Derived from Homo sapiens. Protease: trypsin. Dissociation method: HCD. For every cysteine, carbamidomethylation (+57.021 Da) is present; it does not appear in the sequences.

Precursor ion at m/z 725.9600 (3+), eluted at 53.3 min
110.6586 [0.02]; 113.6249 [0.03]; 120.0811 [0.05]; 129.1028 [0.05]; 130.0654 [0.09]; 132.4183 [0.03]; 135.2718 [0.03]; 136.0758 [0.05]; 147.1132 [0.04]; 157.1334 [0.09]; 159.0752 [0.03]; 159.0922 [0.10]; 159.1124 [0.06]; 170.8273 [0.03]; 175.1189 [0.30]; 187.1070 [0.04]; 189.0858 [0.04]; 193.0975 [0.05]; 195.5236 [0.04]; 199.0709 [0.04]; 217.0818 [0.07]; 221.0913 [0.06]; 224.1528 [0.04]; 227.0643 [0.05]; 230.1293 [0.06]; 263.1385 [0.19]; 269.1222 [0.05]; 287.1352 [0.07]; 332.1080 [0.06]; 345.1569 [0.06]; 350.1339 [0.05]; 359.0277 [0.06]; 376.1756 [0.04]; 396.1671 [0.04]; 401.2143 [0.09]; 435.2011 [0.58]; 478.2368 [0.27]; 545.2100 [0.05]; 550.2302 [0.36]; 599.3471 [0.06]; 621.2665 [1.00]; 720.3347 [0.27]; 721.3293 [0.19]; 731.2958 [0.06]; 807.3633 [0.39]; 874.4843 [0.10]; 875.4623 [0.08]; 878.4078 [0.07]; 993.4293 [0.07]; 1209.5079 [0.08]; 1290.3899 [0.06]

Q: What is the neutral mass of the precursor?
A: Subtract 1.00728 from the m/z and multiply the result by 3: 2174.858 Da.

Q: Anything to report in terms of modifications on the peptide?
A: No, nothing to report.

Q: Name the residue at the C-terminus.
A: Arginine (R)

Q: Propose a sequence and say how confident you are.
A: WASMWSSMSEDASVADMER (probable)

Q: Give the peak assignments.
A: y5 at 621.2665, y3 at 435.2011, y7 at 807.3633, y4 at 550.2302, y1 at 175.1189, y6 at 720.3347, immonium W at 159.0922, y11 at 1209.5079, int SE at 217.0818, y9 at 993.4293, y8 at 878.4078, y2-NH3 at 287.1352, int SED at 332.1080, int SV-CO at 159.1124, b6-H2O at 731.2958, b3 at 345.1569, a2 at 230.1293, int SE-H2O at 199.0709, int SE-CO at 189.0858, int SV at 187.1070, int AS at 159.0752